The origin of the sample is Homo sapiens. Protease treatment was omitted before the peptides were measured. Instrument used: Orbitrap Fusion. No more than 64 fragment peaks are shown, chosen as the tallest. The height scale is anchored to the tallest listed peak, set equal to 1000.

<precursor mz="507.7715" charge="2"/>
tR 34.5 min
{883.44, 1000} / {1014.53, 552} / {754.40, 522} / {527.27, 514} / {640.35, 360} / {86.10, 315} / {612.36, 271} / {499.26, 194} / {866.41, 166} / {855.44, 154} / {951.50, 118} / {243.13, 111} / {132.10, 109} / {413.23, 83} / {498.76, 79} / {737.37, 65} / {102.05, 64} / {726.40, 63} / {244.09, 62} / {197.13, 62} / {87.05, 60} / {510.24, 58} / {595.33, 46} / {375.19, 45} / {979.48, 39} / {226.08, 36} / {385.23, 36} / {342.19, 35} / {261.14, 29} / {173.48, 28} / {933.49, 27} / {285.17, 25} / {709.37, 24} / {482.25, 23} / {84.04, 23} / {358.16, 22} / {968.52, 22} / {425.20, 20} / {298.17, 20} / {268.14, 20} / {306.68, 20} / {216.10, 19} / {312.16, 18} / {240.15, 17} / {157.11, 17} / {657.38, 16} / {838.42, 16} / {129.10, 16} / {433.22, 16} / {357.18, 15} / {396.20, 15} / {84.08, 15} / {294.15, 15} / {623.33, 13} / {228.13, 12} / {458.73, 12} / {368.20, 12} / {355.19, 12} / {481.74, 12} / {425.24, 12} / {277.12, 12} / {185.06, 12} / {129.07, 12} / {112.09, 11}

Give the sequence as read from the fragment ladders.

The precursor, m/z 507.7715 with charge state 2+, has neutral mass 1013.528 Da.

y series, C-terminal end first, starting from the mass of water plus a proton (19.018):
y1 132.10: +113.08 = L/I
y2 261.14: +129.04 = E
y3 375.19: +114.05 = N
Taking the last y ion from MH+ leaves 639.35 = a gap (residues unknown)

b fragments, read from the N-terminus, starting with one proton (1.007):
b2 285.17: +284.16 = a gap, perhaps Q + R
b3 342.19: +57.02 = G
b4 413.23: +71.04 = A
b5 527.27: +114.04 = N
b6 640.35: +113.08 = L/I
b7 754.40: +114.05 = N
b8 883.44: +129.04 = E
MH+ less water exceeds the last b ion by 113.09, corresponding to L/I

These steps get as far as (284.16 Da)GANLNEL, leaving the gaps open. Any L could be I.

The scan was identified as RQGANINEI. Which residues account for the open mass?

284.16: RQ, 284.160 by calculation
Whole peptide: calculated 1013.525 Da, measured 1013.528.

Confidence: almost certain
Annotation: [(132.10, "y(1) +I"), (261.14, "y(2) +E"), (375.19, "y(3) +N"), (285.17, "b(2) +RQ"), (342.19, "b(3) +G"), (413.23, "b(4) +A"), (527.27, "b(5) +N"), (640.35, "b(6) +I"), (754.40, "b(7) +N"), (883.44, "b(8) +E"), (243.13, "y(2)-H2O"), (357.18, "y(3)-H2O"), (358.16, "y(3)-NH3"), (268.14, "b(2)-NH3"), (396.20, "b(4)-NH3"), (510.24, "b(5)-NH3"), (623.33, "b(6)-NH3"), (737.37, "b(7)-NH3"), (866.41, "b(8)-NH3"), (433.22, "b(8)-H2O(2+)"), (385.23, "a(4)"), (612.36, "a(6)"), (726.40, "a(7)"), (855.44, "a(8)"), (498.76, "prec-H2O(2+)"), (499.26, "prec-NH3(2+)"), (1014.53, "prec"), (129.07, "internal-GA"), (216.10, "internal-NE-CO"), (226.08, "internal-NE-H2O"), (228.13, "internal-NI"), (244.09, "internal-NE"), (86.10, "Imm-L/I"), (87.05, "Imm-N"), (102.05, "Imm-E"), (112.09, "Imm-R-NH3")]